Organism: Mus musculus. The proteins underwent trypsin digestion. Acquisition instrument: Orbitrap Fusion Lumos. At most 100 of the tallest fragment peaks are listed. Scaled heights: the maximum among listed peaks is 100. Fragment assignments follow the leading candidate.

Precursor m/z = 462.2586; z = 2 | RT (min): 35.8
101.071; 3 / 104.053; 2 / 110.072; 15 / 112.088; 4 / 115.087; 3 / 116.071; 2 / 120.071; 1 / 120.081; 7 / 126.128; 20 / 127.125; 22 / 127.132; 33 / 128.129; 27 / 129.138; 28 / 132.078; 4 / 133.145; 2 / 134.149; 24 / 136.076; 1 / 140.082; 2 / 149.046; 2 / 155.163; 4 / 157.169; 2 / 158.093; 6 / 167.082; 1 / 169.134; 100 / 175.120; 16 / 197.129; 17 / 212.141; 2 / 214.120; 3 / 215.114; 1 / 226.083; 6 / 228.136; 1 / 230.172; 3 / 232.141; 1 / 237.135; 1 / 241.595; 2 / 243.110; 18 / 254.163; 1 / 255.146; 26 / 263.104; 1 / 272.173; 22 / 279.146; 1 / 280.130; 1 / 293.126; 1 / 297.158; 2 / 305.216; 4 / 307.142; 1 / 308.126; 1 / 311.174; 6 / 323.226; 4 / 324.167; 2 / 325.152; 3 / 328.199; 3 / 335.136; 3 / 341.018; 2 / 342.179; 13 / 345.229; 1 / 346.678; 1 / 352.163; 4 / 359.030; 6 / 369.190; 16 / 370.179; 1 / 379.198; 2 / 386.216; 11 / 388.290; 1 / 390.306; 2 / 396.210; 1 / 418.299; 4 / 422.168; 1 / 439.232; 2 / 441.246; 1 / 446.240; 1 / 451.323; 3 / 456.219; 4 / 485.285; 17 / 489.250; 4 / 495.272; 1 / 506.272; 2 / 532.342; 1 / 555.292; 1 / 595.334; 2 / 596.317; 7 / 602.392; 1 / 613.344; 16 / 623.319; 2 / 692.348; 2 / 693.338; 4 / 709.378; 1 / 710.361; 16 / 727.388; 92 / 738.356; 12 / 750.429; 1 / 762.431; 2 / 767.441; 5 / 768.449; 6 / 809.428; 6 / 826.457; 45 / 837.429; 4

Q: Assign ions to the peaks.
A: 175.120: y1 +R; 272.173: y2 +P; 386.216: y3 +N; 485.285: y4 +V; 613.344: y5 +Q; 727.388: y6 +N; 826.457: y7 +V; 197.129: b2 +PV; 311.174: b3 +N; 439.232: b4 +Q; 158.093: y1-NH3; 254.163: y2-H2O; 255.146: y2-NH3; 369.190: y3-NH3; 596.317: y5-NH3; 710.361: y6-NH3; 809.428: y7-NH3; 169.134: a2; 214.120: int VN; 215.114: int NQ-CO; 228.136: int QV; 243.110: int NQ; 342.179: int VNQ; 441.246: int VNQV; 456.219: int NQVN; 101.071: imm. Q; 112.088: imm. R-NH3

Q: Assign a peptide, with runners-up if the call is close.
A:
#1 PVNQVNPR (prob. 0.99)